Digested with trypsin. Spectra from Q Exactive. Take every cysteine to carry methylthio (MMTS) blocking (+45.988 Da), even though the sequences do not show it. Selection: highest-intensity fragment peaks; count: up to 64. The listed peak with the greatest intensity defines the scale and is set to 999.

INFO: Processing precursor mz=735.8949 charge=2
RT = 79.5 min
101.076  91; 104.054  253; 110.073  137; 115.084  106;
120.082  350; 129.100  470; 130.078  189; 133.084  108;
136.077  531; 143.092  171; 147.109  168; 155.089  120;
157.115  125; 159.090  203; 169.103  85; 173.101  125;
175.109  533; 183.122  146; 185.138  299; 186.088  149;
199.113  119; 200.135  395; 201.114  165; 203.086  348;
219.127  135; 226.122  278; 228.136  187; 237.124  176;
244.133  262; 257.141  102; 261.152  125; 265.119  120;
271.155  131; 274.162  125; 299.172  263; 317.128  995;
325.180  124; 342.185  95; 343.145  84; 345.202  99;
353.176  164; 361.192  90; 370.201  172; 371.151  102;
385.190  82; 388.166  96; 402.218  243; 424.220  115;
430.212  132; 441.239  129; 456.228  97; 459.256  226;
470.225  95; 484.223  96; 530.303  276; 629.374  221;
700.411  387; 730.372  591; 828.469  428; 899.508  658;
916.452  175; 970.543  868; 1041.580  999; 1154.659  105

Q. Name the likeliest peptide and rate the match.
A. MANIAAAQAVANAVR (high, 99%)

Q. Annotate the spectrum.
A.
104.054 immonium M
203.086 b2
299.172 int(ANI)
317.128 b3
402.218 a4
430.212 b4
484.223 b5-NH3
530.303 y5
629.374 y6
700.411 y7
828.469 y8
899.508 y9
970.543 y10
1041.580 y11
1154.659 y12

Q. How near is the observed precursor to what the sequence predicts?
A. The error is -1.4 ppm relative to the theoretical m/z of 735.8959.

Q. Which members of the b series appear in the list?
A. b2, b3 and b4.

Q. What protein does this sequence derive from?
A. T-complex protein 1 subunit delta (KY290_019081, A0ABQ7VG21), residues 33 to 47.

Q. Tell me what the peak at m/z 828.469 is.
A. m/z 828.469 corresponds to y8, i.e. the last 8 residues (QAVANAVR), charge 1+.